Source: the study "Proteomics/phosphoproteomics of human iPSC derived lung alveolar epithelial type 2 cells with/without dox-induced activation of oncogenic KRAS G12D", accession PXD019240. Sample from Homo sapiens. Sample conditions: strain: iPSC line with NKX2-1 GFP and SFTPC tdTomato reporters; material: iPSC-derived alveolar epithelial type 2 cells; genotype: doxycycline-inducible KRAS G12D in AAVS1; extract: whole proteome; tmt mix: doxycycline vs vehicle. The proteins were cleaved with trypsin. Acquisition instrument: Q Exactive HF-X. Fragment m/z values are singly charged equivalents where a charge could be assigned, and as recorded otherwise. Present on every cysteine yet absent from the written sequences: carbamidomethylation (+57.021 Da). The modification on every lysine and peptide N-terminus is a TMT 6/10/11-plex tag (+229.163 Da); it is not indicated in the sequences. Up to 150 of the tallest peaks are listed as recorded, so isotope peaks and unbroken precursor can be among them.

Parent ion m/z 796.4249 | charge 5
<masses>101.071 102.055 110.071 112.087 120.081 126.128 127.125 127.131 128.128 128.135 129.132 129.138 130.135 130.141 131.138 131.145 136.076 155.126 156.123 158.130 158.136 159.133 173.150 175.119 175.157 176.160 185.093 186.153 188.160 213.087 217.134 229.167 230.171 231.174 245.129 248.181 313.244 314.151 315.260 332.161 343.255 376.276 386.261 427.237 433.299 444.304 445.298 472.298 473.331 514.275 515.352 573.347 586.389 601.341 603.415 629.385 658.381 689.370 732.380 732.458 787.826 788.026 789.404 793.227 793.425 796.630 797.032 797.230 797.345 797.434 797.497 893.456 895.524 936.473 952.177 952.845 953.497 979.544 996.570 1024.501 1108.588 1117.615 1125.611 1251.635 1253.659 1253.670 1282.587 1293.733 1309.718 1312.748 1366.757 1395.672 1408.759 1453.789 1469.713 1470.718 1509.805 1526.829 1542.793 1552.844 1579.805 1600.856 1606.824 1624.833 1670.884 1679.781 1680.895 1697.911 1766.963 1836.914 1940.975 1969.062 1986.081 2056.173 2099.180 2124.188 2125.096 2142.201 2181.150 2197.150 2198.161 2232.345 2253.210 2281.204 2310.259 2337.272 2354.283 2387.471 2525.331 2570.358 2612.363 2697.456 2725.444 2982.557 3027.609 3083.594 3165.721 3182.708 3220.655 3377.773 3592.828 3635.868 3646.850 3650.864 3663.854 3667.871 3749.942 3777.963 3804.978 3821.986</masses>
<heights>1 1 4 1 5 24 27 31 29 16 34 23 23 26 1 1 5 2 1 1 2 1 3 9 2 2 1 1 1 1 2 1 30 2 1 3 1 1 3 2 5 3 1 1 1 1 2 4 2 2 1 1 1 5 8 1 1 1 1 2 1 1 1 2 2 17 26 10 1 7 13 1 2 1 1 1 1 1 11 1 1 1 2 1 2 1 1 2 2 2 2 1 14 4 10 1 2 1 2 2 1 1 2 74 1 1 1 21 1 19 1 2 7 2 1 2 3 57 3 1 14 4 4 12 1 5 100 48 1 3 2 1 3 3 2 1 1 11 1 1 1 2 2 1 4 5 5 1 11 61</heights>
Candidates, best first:
- LEEMGFKDTDPDSKPFSLQETYEAKR | confident, 99%
Elemental formula: C166[13C]16H285N37[15N]4O55S
Mass error: -0.6 ppm
Explained intensity: 67%
Order not shown by the fragments: P11-D12, S13-K14, A24-K25
Assignments: 175.119 -> y(1); 603.415 -> y(3); 732.458 -> y(4); 895.524 -> y(5); 996.570 -> y(6); 1125.611 -> y(7); 1253.670 -> y(8); 1366.757 -> y(9); 1453.789 -> y(10); 1600.856 -> y(11); 1697.911 -> y(12); 2142.201 -> y(14); 2354.283 -> y(16); 2570.358 -> y(18); 3377.773 -> y(23); 3635.868 -> y(25); 343.255 -> b(1); 472.298 -> b(2); 601.341 -> b(3); 732.380 -> b(4); 789.404 -> b(5); 936.473 -> b(6); 1293.733 -> b(7); 1408.759 -> b(8); 1509.805 -> b(9); 1624.833 -> b(10); 1836.914 -> b(12); 2281.204 -> b(14); 793.425 -> b(15)+++; 2525.331 -> b(16); 2612.363 -> b(17); 2725.444 -> b(18); 2982.557 -> b(20); 3083.594 -> b(21); 515.352 -> y(2)-NH3; 586.389 -> y(3)-NH3; 979.544 -> y(6)-NH3; 1108.588 -> y(7)-NH3; 1680.895 -> y(12)-NH3; 2124.188 -> y(14)-H2O; 2337.272 -> y(16)-NH3; 1606.824 -> b(10)-H2O; 315.260 -> a(1); 444.304 -> a(2); 573.347 -> a(3); 2253.210 -> a(14); 2697.456 -> a(18); 185.093 -> DP-CO internal; 213.087 -> DP internal; 217.134 -> PF-CO internal; 245.129 -> PF internal; 314.151 -> PFS-H2O internal; 332.161 -> PFS internal; 445.298 -> SK internal; 689.370 -> KDTD internal; 101.071 -> imm(Q); 102.055 -> imm(E); 112.087 -> imm(R-NH3); 120.081 -> imm(F); 136.076 -> imm(Y); 230.171 -> whole tag; 126.128 -> tag reporter; 127.125 -> tag reporter; 127.131 -> tag reporter; 128.128 -> tag reporter; 128.135 -> tag reporter; 129.132 -> tag reporter; 129.138 -> tag reporter; 130.135 -> tag reporter; 130.141 -> tag reporter; 131.138 -> tag reporter; 131.145 -> tag reporter; 231.174 -> whole tag iso1